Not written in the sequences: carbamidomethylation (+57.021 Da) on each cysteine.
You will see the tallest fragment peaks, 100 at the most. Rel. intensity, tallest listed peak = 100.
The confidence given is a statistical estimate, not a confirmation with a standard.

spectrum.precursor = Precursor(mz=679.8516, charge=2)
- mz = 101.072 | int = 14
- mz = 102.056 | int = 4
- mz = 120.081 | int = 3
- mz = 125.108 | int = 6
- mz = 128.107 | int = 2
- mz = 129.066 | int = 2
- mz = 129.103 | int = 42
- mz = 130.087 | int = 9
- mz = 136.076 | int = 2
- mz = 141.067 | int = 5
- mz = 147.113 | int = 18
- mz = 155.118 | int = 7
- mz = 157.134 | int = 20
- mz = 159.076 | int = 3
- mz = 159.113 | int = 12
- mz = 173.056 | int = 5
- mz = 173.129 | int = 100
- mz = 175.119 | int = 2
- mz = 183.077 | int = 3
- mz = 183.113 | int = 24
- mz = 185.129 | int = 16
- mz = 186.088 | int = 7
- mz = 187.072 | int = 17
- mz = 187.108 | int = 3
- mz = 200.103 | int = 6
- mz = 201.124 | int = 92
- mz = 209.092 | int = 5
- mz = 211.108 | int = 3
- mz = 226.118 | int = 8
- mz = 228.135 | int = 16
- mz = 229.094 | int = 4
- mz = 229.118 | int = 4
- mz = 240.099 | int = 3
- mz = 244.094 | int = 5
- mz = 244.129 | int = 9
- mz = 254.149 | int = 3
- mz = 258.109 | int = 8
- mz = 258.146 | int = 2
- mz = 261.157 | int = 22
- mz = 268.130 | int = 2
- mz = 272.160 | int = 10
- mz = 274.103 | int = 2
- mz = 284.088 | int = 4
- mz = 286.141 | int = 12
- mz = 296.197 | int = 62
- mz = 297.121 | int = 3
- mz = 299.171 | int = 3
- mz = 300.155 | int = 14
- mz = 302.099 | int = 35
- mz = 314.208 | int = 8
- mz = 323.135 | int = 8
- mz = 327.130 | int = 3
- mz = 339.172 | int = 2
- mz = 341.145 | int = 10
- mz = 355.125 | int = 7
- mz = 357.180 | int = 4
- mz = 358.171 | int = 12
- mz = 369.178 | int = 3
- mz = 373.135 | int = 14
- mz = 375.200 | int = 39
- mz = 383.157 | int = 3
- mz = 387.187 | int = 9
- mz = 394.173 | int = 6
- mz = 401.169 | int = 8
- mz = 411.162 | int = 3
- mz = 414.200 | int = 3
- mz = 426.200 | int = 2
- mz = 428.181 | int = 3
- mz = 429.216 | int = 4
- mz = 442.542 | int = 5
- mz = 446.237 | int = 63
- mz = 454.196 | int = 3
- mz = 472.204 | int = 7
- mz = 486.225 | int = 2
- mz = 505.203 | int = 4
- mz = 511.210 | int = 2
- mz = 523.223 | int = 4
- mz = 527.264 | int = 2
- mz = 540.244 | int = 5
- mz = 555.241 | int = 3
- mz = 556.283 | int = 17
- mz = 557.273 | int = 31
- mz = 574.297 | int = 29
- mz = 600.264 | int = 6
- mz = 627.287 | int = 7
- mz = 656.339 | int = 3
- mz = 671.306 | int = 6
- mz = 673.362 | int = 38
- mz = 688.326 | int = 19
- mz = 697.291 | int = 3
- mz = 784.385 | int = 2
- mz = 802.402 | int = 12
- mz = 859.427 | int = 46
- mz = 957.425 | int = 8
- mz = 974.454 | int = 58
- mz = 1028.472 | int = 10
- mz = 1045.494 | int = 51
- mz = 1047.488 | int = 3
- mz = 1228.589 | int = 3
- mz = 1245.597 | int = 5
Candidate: LSLADGEVQANNK (almost certain, 99%)
Share of listed intensity explained: 82%
Backbone bonds with an ion: 12 of 12
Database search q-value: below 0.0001
From protein: Lipoprotein LPP20-like domain-containing protein (FUT82_13785, A0A0B7GUR4)
Precursor neutral mass: 1357.689 Da
Order not fixed by the main ion series: none
Peak identities: Imm-Q 101.072 | Imm-E 102.056 | y1-H2O 129.103 | y1-NH3 130.087 | y1 147.113 | int LA-CO 157.134 | int AD-CO 159.076 | int DG 173.056 | a2 173.129 | b2-H2O 183.113 | int LA 185.129 | int AN 186.088 | int AD 187.072 | int QA 200.103 | b2 201.124 | int EV-H2O 211.108 | int VQ 228.135 | int NN 229.094 | int EV 229.118 | int ADG 244.094 | y2-NH3 244.129 | int SLA-H2O 254.149 | y2 261.157 | int GEV-H2O 268.130 | int SLA 272.160 | int DGE-H2O 284.088 | int GEV 286.141 | b3-H2O 296.197 | int VQA 299.171 | int LAD 300.155 | int DGE 302.099 | b3 314.208 | int EVQ 357.180 | y3-NH3 358.171 | int ADGE 373.135 | y3 375.200 | int SLAD 387.187 | int DGEV 401.169 | int GEVQ 414.200 | y4-NH3 429.216 | y4 446.237 | y5-NH3 557.273 | y5 574.297 | y6-NH3 656.339 | y6 673.362 | y7 802.402 | y8 859.427 | y9-NH3 957.425 | y9 974.454 | y10-NH3 1028.472 | y10 1045.494 | y12-NH3 1228.589 | y12 1245.597

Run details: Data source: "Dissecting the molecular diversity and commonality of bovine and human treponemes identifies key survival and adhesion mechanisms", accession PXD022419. Conditions of this sample: material: cell pellet. Proteins were cut into peptides with trypsin. Run on Q Exactive.